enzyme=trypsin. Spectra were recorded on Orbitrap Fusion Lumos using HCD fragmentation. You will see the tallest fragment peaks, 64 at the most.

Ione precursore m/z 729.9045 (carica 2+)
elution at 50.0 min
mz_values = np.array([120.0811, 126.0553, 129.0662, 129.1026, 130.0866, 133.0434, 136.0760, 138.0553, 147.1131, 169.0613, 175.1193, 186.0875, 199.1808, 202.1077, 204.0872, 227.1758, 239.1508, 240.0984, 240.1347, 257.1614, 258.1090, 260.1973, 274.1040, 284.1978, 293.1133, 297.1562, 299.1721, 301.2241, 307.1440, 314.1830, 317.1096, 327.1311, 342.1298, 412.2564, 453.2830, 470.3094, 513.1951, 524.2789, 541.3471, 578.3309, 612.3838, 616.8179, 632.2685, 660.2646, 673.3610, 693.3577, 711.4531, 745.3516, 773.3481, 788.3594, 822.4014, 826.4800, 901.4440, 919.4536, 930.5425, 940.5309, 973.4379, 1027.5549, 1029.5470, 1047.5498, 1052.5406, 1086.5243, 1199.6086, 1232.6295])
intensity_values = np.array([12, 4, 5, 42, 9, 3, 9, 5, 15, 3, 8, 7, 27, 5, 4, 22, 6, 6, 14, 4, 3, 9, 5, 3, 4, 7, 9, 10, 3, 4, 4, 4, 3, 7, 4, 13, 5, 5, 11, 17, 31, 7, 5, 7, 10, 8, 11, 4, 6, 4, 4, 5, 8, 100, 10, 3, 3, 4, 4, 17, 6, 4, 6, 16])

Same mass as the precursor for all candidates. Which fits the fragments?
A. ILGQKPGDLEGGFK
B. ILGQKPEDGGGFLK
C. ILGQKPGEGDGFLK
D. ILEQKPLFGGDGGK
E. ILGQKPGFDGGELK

B; ILGQKPEDGGGFLK. b and y ions that find a matching peak: 11 for A, 16 for B, 14 for C, 5 for D and 13 for E.

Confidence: confident
Explained peaks: 120.08: immonium F, 129.10: y1-H2O, 130.09: y1-NH3, 147.11: y1, 186.09: int(GQ), 199.18: a2, 227.18: b2, 257.16: int(QK), 260.20: y2, 284.20: b3, 299.17: int(LGQ), 314.18: int(GQK), 342.13: int(PED), 412.26: b4, 513.20: int(PEDGGG), 524.28: y10²⁺, 578.33: y6, 616.82: y12²⁺, 673.36: y13²⁺, 693.36: y7, 822.40: y8, 901.44: y9-H2O, 919.45: y9, 1029.55: y10-H2O, 1047.55: y10, 1052.54: b11, 1199.61: b12, 1232.63: y12